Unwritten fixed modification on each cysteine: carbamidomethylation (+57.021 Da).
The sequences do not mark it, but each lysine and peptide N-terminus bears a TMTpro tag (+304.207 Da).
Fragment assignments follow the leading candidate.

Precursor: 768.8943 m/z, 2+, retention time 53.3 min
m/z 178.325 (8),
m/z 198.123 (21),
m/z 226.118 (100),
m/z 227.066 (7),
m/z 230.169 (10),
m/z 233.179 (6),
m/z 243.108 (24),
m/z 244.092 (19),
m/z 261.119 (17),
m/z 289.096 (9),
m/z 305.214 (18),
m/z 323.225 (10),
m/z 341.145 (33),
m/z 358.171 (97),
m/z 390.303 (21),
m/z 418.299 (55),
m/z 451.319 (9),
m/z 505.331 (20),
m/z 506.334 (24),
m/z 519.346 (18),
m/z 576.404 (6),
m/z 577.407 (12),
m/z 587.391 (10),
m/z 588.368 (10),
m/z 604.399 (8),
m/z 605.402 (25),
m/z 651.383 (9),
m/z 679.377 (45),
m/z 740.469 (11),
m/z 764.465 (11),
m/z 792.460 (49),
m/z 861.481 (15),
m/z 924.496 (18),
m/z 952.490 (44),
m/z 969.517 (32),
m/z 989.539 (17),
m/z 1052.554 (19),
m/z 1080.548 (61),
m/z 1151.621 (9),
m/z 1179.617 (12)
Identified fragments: y2 +QN (261.12) | y3 +P (358.17) | b1 +I (418.30) | b2 +T (519.35) | b3 +C (679.38) | b4 +L (792.46) | b5 +C (952.49) | b6 +Q (1080.55) | b7 +V (1179.62) | y2-18 (243.11) | y2-17 (244.09) | y3-17 (341.15) | a1 (390.30) | a3 (651.38) | a4 (764.47) | a5 (924.50) | a6 (1052.55) | a7 (1151.62) | internal-PQ-28 (198.12) | internal-PQ (226.12) | internal-CQ (289.10) | whole tag (305.21)
Leading candidate: ITCLCQVPQN
Conf.: 99%
PTMs: only the fixed ones
Chemical formula: C58[13C]7H110N16[15N]2O20S2
Share of listed intensity explained: 75%
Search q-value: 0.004
Organism: Homo sapiens
Precursor neutral mass: 1535.774 Da
Order not shown by the fragments: Q9-N10

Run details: organism=Homo sapiens. The study tests whether the multi-kinase inhibitor Regorafenib acts through DHODH inhibition in neuroblastoma. Proteomes of SK-N-BE(2)C cells treated with Regorafenib or DMSO were compared with DHODH shRNA knockdown and LacZ control cells, three biological replicates each. All samples were multiplexed in one TMTpro 18-plex set and fractionated. The proteins underwent trypsin digestion. Fragment spectra were generated by HCD and measured on Orbitrap Fusion Lumos.